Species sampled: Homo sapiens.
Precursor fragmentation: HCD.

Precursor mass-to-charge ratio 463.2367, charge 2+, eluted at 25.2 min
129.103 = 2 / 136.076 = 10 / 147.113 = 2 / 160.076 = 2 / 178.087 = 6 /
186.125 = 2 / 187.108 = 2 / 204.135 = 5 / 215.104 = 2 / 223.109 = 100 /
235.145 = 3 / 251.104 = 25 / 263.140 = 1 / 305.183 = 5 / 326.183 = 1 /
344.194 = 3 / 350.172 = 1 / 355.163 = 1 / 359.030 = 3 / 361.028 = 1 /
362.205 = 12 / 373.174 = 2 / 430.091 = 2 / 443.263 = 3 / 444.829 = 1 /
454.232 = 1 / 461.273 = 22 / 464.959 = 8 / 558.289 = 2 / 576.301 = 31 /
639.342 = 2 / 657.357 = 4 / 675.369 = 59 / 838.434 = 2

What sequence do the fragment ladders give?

The precursor appears at m/z 463.2367 with charge 2+; its neutral mass is 924.459 Da.

Beginning at water plus a proton (19.018), read the y ions from the C-terminus:
y1 147.113: +128.095 = K
y2 204.135: +57.022 = G
y3 305.183: +101.048 = T
y4 362.205: +57.022 = G
y5 461.273: +99.068 = V
y6 576.301: +115.028 = D
y7 675.369: +99.068 = V
y8 838.434: +163.065 = Y
Taking the last y ion from MH+ leaves 87.03 = S

Stepping through the b ions from the N-terminus, beginning from a proton (1.007):
b2 251.104: +250.097 = a gap that fits S + Y (order open)
b3 350.172: +99.068 = V

The match is SYVDVGTGK (calculated mass 924.455 Da).

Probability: 99%
Fragment ions: y1-H2O 129.10, immonium Y 136.08, y1 147.11, y2-H2O 186.13, y2-NH3 187.11, y2 204.14, int VD 215.10, a2 223.11, int YV-CO 235.15, b2 251.10, int YV 263.14, y3 305.18, y4-H2O 344.19, b3 350.17, y4 362.21, int DVGT 373.17, y5-H2O 443.26, parent-H2O(2+) 454.23, y5 461.27, y6-H2O 558.29, y6 576.30, y7-H2O 657.36, y7 675.37, y8 838.43